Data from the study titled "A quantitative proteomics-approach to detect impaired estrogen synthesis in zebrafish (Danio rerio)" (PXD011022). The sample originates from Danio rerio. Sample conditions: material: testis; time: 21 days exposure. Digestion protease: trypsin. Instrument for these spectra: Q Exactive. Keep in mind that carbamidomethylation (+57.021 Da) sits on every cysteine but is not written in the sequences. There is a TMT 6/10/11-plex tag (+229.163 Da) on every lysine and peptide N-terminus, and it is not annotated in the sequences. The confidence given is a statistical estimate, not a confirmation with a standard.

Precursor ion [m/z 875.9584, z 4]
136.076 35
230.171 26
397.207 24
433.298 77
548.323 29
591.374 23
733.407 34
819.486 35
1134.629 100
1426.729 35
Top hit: LFTLDSLDYEPEAVAVHPGGGTVAVGGADGK
Certainty: weak, 60%
Could also be: -
Precursor neutral mass: 3499.804 Da
Ions assigned: 136.076 -> Imm-Y, 230.171 -> whole tag, 397.207 -> PEAV internal, 433.298 -> y2, 548.323 -> y3, 591.374 -> b3, 733.407 -> y6, 819.486 -> b5, 1134.629 -> b8, 1426.729 -> b10